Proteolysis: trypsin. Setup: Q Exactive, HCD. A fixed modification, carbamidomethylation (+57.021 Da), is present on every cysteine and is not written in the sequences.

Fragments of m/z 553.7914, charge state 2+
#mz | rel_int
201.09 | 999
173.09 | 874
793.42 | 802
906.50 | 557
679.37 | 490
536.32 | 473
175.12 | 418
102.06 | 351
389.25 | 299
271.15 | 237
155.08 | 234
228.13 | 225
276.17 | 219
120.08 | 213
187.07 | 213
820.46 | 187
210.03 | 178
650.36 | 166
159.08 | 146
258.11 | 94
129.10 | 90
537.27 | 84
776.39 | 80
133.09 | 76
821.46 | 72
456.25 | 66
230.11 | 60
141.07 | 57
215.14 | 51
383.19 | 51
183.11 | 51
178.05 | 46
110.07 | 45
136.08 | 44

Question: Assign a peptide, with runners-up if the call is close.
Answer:
  AELNE(me)FLTR: 0.90

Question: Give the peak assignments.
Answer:
imm(E)	102.06
imm(F)	120.08
a2	173.09
y1	175.12
b2	201.09
int LT	215.14
int LN	228.13
int NE(me)-CO	230.11
int NE(me)	258.11
y2	276.17
y3	389.25
y4	536.32
y5	679.37
y6-NH3	776.39
y6	793.42
y7	906.50

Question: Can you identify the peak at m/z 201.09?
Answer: m/z 201.09 is labelled b2, which refers to the first 2 residues (AE), charge 1+.

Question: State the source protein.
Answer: Small ribosomal subunit protein uS3 (RPS3, P23396), residues 19 to 27.

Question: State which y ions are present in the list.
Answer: y1, y2, y3, y4, y5, y6 and y7.

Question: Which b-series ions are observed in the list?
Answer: b2.